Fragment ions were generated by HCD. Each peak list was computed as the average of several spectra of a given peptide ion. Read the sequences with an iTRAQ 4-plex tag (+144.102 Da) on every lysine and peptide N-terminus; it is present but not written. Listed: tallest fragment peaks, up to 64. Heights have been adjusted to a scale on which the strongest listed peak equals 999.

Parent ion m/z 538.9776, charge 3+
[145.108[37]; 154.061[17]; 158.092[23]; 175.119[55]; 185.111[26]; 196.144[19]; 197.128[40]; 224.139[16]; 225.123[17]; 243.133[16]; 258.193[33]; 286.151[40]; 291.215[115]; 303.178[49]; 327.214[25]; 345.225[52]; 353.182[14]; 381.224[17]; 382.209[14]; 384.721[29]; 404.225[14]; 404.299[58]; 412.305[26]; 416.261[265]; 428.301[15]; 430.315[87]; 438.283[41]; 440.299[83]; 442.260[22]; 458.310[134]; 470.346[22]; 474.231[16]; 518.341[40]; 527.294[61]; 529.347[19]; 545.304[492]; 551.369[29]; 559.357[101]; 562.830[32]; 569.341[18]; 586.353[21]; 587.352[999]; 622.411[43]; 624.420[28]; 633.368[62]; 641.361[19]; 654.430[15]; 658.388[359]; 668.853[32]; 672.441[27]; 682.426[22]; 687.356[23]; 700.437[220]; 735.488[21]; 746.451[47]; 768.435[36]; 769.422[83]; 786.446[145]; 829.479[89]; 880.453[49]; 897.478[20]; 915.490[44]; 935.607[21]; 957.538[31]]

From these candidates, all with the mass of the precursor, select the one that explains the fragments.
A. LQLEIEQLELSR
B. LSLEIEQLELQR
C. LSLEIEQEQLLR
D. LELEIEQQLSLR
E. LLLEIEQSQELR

Choice B, LSLEIEQLELQR. The counts of b and y ions that match are 2 for A, 14 for B, 12 for C, 2 for D and 3 for E.

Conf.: 0.99
Fragment matches:
175.119,y1 +R
303.178,y2 +Q
416.261,y3 +L
545.304,y4 +E
658.388,y5 +L
786.446,y6 +Q
915.490,y7 +E
258.193,b1 +L
345.225,b2 +S
458.310,b3 +L
587.352,b4 +E
700.437,b5 +I
829.479,b6 +E
957.538,b7 +Q
158.092,y1-NH3
286.151,y2-NH3
527.294,y4-H2O
641.361,y5-NH3
768.435,y6-H2O
769.422,y6-NH3
384.721,y6-H2O^2+
897.478,y7-H2O
327.214,b2-H2O
440.299,b3-H2O
569.341,b4-H2O
682.426,b5-H2O
430.315,a3
559.357,a4
672.441,a5
225.123,LE-H2O internal
243.133,LE internal
145.108,intact tag